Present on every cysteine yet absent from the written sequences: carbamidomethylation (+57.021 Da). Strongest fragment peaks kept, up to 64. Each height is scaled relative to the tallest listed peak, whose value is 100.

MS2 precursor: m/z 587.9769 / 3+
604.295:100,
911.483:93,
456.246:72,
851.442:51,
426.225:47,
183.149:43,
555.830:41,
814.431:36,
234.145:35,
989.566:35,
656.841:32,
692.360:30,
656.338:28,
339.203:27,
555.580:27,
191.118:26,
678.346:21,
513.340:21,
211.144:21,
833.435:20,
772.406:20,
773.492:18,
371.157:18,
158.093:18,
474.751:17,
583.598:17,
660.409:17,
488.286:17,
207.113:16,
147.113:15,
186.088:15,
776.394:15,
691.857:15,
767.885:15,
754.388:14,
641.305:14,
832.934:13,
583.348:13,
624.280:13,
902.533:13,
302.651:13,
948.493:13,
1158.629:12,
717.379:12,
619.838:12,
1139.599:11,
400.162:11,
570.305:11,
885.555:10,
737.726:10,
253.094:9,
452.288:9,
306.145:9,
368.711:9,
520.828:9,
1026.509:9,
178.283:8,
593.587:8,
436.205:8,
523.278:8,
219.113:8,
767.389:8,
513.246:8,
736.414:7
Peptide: PLQIFHDPPLPASDSK (confidence 99%)
Precursor mass error: -0.5 ppm; Precursor neutral mass: 1760.909 Da
Fragment assignments:
* 147.113 = y1
* 183.149 = a2
* 211.144 = b2
* 234.145 = y2
* 253.094 = int. HD
* 302.651 = y6 2+
* 339.203 = b3
* 368.711 = b6 2+
* 371.157 = int. PASD
* 400.162 = int. FHD
* 426.225 = b7 2+
* 436.205 = y4
* 452.288 = b4
* 456.246 = y9 2+
* 474.751 = b8 2+
* 513.246 = int. IFHD
* 523.278 = b9 2+
* 604.295 = y6
* 619.838 = b11-NH3 2+
* 717.379 = y7
* 736.414 = b6
* 767.389 = y14-H2O 2+
* 767.885 = y14-NH3 2+
* 776.394 = y14 2+
* 814.431 = y8
* 832.934 = y15 2+
* 833.435 = b7-H2O
* 851.442 = b7
* 911.483 = y9
* 948.493 = b8
* 1026.509 = y10
* 1158.629 = b10

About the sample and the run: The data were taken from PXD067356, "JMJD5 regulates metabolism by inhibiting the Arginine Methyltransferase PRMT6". Species in the dataset: Homo sapiens and Mus musculus. Sample details: genotype: JMJD5 catalytically dead mutant. Digested with trypsin. Measured on Orbitrap Fusion Lumos (HCD).